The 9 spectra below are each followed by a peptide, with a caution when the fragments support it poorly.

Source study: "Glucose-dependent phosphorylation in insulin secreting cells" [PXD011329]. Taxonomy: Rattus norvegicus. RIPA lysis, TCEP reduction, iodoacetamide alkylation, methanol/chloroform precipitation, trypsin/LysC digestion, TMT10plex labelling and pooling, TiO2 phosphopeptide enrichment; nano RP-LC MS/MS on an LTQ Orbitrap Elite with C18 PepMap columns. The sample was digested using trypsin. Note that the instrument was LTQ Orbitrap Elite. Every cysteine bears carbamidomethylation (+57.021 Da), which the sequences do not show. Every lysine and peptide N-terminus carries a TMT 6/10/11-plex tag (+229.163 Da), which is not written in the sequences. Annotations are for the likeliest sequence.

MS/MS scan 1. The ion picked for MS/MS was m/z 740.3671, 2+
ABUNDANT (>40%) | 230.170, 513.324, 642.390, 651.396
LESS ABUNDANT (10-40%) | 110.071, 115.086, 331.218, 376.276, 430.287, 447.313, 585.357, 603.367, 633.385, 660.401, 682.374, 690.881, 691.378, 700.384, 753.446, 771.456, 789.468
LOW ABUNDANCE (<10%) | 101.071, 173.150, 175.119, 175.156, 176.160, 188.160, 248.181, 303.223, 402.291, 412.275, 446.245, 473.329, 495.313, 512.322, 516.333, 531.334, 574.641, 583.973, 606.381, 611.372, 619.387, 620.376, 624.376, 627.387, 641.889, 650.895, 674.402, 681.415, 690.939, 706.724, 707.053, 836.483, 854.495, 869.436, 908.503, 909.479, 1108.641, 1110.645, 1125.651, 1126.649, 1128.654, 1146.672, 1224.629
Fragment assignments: y1 = 376.276 | y2 = 447.313 | y6 = 869.436 | b1 = 331.218 | b2 = 430.287 | y3-98 = 516.333 | y4-98 = 603.367 | y5-98 = 674.402 | y6-98 = 771.456 | b2-18 = 412.275 | b3-98 = 513.324 | b5-98 = 681.415 | a1 = 303.223 | a2 = 402.291 | parent-98^2 = 691.378 | intact tag = 230.170
Rank 1: TVT(+79.97)PASS(+79.97)AK
Assignment confidence: fairly high
Runners-up: TVT(+79.97)PAS(+79.97)SAK - very low
The doubt is over which residue is modified.
Elemental formula: C52[13C]8H106N12[15N]2O24P2
Bonds covered: 5 of 8
Observed mass: 1478.720 Da

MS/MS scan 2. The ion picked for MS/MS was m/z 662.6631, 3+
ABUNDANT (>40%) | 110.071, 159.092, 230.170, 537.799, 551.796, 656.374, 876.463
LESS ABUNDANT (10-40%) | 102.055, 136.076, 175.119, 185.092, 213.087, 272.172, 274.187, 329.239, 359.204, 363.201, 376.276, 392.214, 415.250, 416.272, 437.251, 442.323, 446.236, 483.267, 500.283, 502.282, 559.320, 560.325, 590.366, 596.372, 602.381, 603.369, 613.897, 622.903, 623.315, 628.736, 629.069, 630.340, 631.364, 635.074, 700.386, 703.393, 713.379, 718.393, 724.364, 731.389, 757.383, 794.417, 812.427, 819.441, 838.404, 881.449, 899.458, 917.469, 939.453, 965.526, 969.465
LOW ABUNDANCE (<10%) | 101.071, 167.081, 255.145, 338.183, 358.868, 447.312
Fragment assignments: y1 = 175.119 | y2 = 272.172 | y3 = 359.204 | y4 = 446.236 | y5 = 559.320 | y6 = 656.374 | b2 = 416.272 | b4 = 560.325 | b5 = 631.364 | b6 = 718.393 | b7 = 819.441 | b8 = 876.463 | y2-17 = 255.145 | y7-98^2 = 363.201 | y8-98 = 812.427 | y9-98 = 899.458 | b6-18 = 700.386 | a5 = 603.369 | intact tag = 230.170
Rank 1: SVSGASTGLSSS(+79.97)PLSSPR
Assignment confidence: fairly high
Runners-up: SVSGASTGLSS(+79.97)SPLSSPR - very low
The doubt is over which residue is modified.
Elemental formula: C76[13C]4H138N22[15N]O33P
Bonds covered: 12 of 17
Observed mass: 1984.967 Da

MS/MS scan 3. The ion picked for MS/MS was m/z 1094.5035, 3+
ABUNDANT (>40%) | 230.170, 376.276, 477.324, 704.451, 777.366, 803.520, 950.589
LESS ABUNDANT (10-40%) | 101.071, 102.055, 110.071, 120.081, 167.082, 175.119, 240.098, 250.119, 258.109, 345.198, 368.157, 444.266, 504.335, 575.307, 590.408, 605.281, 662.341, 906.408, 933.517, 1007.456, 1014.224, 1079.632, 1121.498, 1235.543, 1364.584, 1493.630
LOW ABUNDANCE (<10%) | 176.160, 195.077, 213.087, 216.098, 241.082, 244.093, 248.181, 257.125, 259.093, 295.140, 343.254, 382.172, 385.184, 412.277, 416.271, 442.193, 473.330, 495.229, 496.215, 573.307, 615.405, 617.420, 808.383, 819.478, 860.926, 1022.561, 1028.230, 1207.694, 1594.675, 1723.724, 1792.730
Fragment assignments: y1 = 376.276 | y2 = 477.324 | y3 = 590.408 | y4 = 704.451 | y5 = 803.520 | y6 = 950.589 | y7 = 1079.632 | y8 = 1207.694 | b1 = 345.198 | b2 = 444.266 | b3 = 575.307 | b4 = 662.341 | b5 = 777.366 | b6 = 906.408 | b7 = 1007.456 | b8 = 1121.498 | b9 = 1235.543 | b10 = 1364.584 | b11 = 1493.630 | b12 = 1594.675 | b13 = 1723.724 | b14-98 = 1792.730 | a2 = 416.271 | int. TN = 216.098 | int. QE-18 = 240.098 | int. EE-18 = 241.082 | int. NE = 244.093 | int. QE = 258.109 | int. EE = 259.093 | int. PSQE = 442.193 | imm. Q = 101.071 | imm. E = 102.055 | imm. F = 120.081 | intact tag = 230.170
Rank 1: DVMSDETNNEETES(+79.97)PSQEFVNITK
Assignment confidence: medium
Runners-up: DVMSDETNNEETESPS(+79.97)QEFVNITK - very low
The doubt is over which residue is modified.
Observed mass: 3280.489 Da

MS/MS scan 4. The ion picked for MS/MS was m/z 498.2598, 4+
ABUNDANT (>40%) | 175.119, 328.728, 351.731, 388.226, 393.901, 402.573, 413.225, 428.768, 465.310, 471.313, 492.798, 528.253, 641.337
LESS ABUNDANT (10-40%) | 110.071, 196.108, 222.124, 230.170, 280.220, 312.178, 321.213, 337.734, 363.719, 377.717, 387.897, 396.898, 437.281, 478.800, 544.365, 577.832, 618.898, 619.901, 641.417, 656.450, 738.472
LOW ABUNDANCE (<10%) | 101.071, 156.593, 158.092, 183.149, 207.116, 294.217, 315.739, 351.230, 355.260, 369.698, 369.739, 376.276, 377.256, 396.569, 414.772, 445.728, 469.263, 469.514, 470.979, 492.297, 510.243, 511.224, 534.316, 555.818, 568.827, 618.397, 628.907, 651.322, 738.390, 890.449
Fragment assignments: y1 = 175.119 | y2 = 312.178 | y2^2 = 156.593 | y3 = 413.225 | y3^2 = 207.116 | y4 = 528.253 | y5 = 641.337 | y6 = 738.390 | y6^2 = 369.698 | b1^2 = 294.217 | b2^2 = 351.731 | b4^2 = 428.768 | b5^2 = 492.798 | y1-17 = 158.092 | y4-18 = 510.243 | y4-17 = 511.224 | b6-18^2 = 534.316 | b7-98^2 = 577.832 | imm. Q = 101.071 | imm. H = 110.071 | intact tag = 230.170
Rank 1: KDPGQTS(+79.97)PLDTHR
Assignment confidence: medium
Runners-up: KDPGQT(+79.97)SPLDTHR - very low
The doubt is over which residue is modified.
Observed mass: 1989.010 Da

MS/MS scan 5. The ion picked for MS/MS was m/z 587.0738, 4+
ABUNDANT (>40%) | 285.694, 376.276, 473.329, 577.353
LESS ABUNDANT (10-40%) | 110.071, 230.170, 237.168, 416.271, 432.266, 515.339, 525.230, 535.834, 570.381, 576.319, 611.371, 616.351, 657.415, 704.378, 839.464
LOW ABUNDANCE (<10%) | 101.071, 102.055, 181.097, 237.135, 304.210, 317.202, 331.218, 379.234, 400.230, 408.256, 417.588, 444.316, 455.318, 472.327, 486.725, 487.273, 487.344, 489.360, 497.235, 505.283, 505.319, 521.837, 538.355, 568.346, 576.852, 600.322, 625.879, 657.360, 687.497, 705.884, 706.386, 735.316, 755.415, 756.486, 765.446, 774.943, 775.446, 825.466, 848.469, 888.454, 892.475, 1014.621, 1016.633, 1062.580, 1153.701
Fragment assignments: y1 = 376.276 | y2 = 473.329 | y2^2 = 237.168 | y3 = 570.381 | y3^2 = 285.694 | b1 = 331.218 | b2 = 432.266 | b4 = 616.351 | b6^2 = 535.834 | b13^2 = 888.454 | y2-18 = 455.318 | y6-18 = 825.466 | b7-98 = 1153.701 | b7-98^2 = 577.353 | b8-98^2 = 625.879 | b12-98^2 = 774.943 | b13-98^2 = 839.464 | int. PPGSGE = 525.230 | imm. E = 102.055 | intact tag = 230.170 | b12-98^2 iso1 = 775.446
Rank 1: TTPSPKT(+79.97)PPGSGEPPK
Assignment confidence: high
Elemental formula: C93[13C]12H173N21[15N]3O33P
Bonds covered: 7 of 15
Observed mass: 2344.266 Da

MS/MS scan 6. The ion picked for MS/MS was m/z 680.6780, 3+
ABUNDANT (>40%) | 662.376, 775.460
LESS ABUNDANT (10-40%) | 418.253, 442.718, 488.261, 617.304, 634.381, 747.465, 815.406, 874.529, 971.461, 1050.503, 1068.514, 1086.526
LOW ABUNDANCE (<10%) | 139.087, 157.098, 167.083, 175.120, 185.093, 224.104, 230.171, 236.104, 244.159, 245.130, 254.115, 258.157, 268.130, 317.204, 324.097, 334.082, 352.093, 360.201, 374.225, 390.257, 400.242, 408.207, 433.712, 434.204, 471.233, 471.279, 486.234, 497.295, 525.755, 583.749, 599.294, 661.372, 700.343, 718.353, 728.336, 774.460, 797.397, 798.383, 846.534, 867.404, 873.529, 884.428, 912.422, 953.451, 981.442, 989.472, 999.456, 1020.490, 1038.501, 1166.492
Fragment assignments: y1 = 175.120 | y3 = 360.201 | y4 = 488.261 | y5 = 617.304 | y6 = 718.353 | y7 = 815.406 | y7^2 = 408.207 | y10 = 1166.492 | y10^2 = 583.749 | b1 = 317.204 | b2 = 418.253 | b4 = 662.376 | b5 = 775.460 | b6 = 874.529 | y4-17 = 471.233 | y5-18 = 599.294 | y6-18 = 700.343 | y7-18 = 797.397 | y7-17 = 798.383 | y8-98 = 884.428 | y8-98^2 = 442.718 | y9-98 = 971.461 | y9-98^2 = 486.234 | y10-98 = 1068.514 | b2-18 = 400.242 | b3-18 = 497.295 | a2 = 390.257 | a4 = 634.381 | a5 = 747.465 | a6 = 846.534 | int. PS-28 = 157.098 | int. PS-18 = 167.083 | int. PS = 185.093 | int. PF = 245.130 | int. PSS(+79.97)-18 = 334.082 | int. PSS(+79.97) = 352.093 | intact tag = 230.171
Rank 1: STPFIVPSS(+79.97)PTEQGQR
Assignment confidence: fairly high
Elemental formula: C83[13C]4H140N22[15N]O31P
Bonds covered: 11 of 15
Observed mass: 2039.012 Da

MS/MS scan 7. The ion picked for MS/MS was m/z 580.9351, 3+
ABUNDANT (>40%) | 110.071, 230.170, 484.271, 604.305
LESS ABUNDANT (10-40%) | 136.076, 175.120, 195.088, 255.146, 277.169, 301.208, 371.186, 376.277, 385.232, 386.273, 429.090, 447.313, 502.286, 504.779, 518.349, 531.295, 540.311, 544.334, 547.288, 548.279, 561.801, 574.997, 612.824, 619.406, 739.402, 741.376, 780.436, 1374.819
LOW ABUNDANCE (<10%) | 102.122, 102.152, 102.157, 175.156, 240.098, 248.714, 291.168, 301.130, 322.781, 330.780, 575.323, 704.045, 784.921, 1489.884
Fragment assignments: y1 = 175.120 | y5 = 547.288 | y6 = 604.305 | y7 = 741.376 | y7^2 = 371.186 | b1 = 301.208 | y2-17 = 255.146 | b4-98 = 484.271 | b7-98 = 739.402 | parent-98^3 = 548.279 | int. HG = 195.088 | int. YH = 301.130 | imm. H = 110.071 | imm. Y = 136.076 | intact tag = 230.170
Rank 1: AGGS(+79.97)PASYHGSTSPR
Assignment confidence: low
Runners-up: AGGSPAS(+79.97)YHGSTSPR - low; AGGSPASY(+79.97)HGSTSPR - very low
The doubt is over which residue is modified.
Observed mass: 1739.783 Da

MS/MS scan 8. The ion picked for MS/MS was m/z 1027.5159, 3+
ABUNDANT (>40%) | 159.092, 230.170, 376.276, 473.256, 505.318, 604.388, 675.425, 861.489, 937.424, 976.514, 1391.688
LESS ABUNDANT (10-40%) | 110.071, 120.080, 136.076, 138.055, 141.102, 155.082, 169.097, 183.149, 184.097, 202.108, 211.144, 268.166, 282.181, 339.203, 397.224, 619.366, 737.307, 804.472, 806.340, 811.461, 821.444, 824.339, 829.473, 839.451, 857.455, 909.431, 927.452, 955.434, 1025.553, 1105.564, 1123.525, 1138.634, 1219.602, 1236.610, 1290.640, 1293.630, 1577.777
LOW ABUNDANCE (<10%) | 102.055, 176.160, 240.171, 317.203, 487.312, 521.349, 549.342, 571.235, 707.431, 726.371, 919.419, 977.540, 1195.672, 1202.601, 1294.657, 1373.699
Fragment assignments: y1 = 376.276 | y2 = 505.318 | y3 = 604.388 | y4 = 675.425 | y5 = 804.472 | y6 = 861.489 | y7 = 976.514 | y8 = 1105.564 | y9 = 1219.602 | y10 = 1290.640 | y11 = 1391.688 | y12 = 1577.777 | b1 = 317.203 | b3 = 571.235 | b7 = 955.434 | b9 = 1123.525 | b10 = 1236.610 | b11 = 1293.630 | y2-18 = 487.312 | b3-98 = 473.256 | b5-18 = 737.307 | b6-18 = 824.339 | b7-98 = 857.455 | b7-18 = 937.424 | b9-98 = 1025.553 | b10-98 = 1138.634 | int. PA-28 = 141.102 | int. GP = 155.082 | int. PA = 169.097 | int. LP-28 = 183.149 | int. LP = 211.144 | int. LGP = 268.166 | int. LPA = 282.181 | int. PALG = 339.203 | int. PLW = 397.224 | int. PALGPL = 549.342 | imm. E = 102.055 | imm. W = 159.092 | intact tag = 230.170
Rank 1: SSS(+79.97)PSSLPALGPLWTANEDGEAVEK
Assignment confidence: medium
Runners-up: SS(+79.97)SPSSLPALGPLWTANEDGEAVEK - very low
The doubt is over which residue is modified.
Observed mass: 3079.526 Da

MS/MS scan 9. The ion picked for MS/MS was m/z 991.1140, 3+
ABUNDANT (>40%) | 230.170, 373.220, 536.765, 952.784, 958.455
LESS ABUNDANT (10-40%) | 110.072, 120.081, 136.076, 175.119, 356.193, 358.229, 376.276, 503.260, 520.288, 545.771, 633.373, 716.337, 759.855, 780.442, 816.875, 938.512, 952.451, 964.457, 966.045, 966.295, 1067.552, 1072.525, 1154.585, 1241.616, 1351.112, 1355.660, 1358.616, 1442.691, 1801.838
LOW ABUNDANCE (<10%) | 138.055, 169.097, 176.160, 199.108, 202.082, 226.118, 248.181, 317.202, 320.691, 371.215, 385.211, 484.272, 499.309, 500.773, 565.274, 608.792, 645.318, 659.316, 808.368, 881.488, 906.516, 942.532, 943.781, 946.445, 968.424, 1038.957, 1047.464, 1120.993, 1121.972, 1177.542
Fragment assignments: y1 = 175.119 | y3 = 373.220 | y4 = 520.288 | y5 = 633.373 | y6 = 780.442 | y7 = 881.488 | y8 = 938.512 | y9 = 1067.552 | y10 = 1154.585 | y11 = 1241.616 | y12 = 1355.660 | y13 = 1442.691 | y17 = 1801.838 | b1 = 358.229 | y3-17 = 356.193 | y4-17 = 503.260 | b3-98 = 484.272 | b4-98^2 = 320.691 | b5-98^2 = 385.211 | b8-98 = 1072.525 | b8-98^2 = 536.765 | b9-98^2 = 565.274 | b10-98^2 = 608.792 | b11-98^2 = 659.316 | b12-98^2 = 716.337 | b13-98^2 = 759.855 | b14-98^2 = 816.875 | b17-98^2 = 968.424 | b19-98^2 = 1047.464 | b20-98^2 = 1120.993 | b21-98^2 = 1177.542 | parent-98^3 = 958.455 | int. PT = 199.108 | int. NS = 202.082 | imm. F = 120.081 | intact tag = 230.170
Rank 1: QGS(+79.97)RESTDGSTNSNSSEGTFIFPTR
Assignment confidence: high
Elemental formula: C116[13C]4H189N35[15N]O50P
Bonds covered: 14 of 24
Observed mass: 2970.320 Da